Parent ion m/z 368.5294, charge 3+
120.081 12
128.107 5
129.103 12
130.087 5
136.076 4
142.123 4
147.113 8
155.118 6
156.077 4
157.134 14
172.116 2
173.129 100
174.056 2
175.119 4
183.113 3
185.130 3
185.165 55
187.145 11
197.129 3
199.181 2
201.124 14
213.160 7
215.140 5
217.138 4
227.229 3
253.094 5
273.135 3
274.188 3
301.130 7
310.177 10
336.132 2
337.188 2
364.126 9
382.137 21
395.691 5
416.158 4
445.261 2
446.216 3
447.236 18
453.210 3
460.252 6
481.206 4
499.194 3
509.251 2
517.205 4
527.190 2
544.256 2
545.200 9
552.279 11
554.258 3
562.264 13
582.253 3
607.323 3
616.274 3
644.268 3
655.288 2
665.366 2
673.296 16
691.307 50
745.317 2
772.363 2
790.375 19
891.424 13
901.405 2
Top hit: VITVEDHYK
Chance of being right: 0.99
PTMs: none
Matched intensity: 78%
Cleavages seen: 7 of 8
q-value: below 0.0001
Protein: transketolase (tktb, Q6PHI8)
Taxon: Danio rerio
Order taken from the database: V1-I2
Identified fragments: y1-H2O = 129.103, y1-NH3 = 130.087, imm(Y) = 136.076, y1 = 147.113, internal TV-CO = 173.129, internal TV-H2O = 183.113, a2 = 185.165, internal IT-CO = 187.145, internal IT-H2O = 197.129, internal TV = 201.124, b2 = 213.160, internal IT = 215.140, internal DH = 253.094, internal HY-CO = 273.135, internal HY = 301.130, y2 = 310.177, internal EDH-H2O = 364.126, internal EDH = 382.137, y6^2 = 395.691, internal DHY = 416.158, y7^2 = 446.216, y3 = 447.236, internal VEDH = 481.206, y4-H2O = 544.256, internal EDHY = 545.200, y4 = 562.264, y5-H2O = 673.296, y5 = 691.307, y6-H2O = 772.363, y6 = 790.375, y7 = 891.424

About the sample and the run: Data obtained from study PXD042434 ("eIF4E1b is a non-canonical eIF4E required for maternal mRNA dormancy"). The biological material was derived from Danio rerio. For digestion, trypsin was used. Method used for fragmentation: HCD.